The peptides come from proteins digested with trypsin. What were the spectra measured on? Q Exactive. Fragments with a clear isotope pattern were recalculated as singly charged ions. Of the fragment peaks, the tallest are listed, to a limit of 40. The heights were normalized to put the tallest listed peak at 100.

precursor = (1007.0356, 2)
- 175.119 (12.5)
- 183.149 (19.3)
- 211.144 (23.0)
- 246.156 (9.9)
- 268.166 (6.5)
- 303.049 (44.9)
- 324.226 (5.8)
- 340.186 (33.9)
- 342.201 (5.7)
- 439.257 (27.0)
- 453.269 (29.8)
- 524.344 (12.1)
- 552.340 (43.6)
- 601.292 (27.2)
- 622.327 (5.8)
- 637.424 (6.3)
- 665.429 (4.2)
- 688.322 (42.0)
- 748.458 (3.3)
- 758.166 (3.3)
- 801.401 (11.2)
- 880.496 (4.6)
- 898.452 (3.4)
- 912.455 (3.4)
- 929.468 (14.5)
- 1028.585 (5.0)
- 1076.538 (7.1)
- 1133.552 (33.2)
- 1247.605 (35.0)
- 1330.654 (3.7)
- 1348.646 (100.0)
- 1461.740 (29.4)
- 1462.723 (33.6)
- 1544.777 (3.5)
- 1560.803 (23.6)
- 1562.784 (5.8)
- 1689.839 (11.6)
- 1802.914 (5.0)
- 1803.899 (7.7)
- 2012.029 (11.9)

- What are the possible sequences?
  LPLEVITNGFQISPEEAR (high, 99%)

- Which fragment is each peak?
  175.119 = y1, 246.156 = y2, 601.292 = y5, 688.322 = y6, 801.401 = y7, 929.468 = y8, 1076.538 = y9, 1133.552 = y10, 1247.605 = y11, 1348.646 = y12, 1461.740 = y13, 1560.803 = y14, 1689.839 = y15, 1802.914 = y16, 211.144 = b2, 324.226 = b3, 453.269 = b4, 552.340 = b5, 665.429 = b6, 912.455 = y8-17, 1330.654 = y12-18, 748.458 = b7-18, 183.149 = a2, 524.344 = a5, 637.424 = a6, 340.186 = internal PLE, 342.201 = internal LEV, 439.257 = internal PLEV